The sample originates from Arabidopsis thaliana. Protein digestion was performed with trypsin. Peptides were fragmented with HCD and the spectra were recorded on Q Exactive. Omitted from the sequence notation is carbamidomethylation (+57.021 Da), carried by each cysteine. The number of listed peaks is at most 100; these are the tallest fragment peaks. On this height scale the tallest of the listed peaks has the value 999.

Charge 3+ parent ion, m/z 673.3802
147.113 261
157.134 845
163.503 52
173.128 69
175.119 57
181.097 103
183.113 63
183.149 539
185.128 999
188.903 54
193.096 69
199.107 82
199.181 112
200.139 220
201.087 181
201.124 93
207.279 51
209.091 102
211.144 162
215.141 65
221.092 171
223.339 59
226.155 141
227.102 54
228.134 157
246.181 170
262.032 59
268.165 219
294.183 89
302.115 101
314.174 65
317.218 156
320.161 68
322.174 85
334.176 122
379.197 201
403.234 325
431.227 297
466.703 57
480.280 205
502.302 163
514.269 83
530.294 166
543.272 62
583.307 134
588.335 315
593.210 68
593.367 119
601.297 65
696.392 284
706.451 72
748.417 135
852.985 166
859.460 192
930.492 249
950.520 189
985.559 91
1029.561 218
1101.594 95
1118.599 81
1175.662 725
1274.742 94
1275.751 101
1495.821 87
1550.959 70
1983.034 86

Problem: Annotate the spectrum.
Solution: 147.113 is y1, 246.181 is y2, 317.218 is y3, 480.280 is y4, 593.367 is y5, 706.451 is y6, 950.520 is y8, 1175.662 is y10, 588.335 is y10++, 1274.742 is y11, 852.985 is y15++, 185.128 is b2, 314.174 is b3, 157.134 is a2, 268.165 is internal PIG, 320.161 is internal GYV, 334.176 is internal IGY, 431.227 is internal PIGY, 530.294 is internal PIGYV, 583.307 is internal PKEDI, 696.392 is internal PKEDIL, 1275.751 is y11 iso1

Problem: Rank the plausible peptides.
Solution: LAEPIGYVPKEDILYAVK
Match confidence: near certain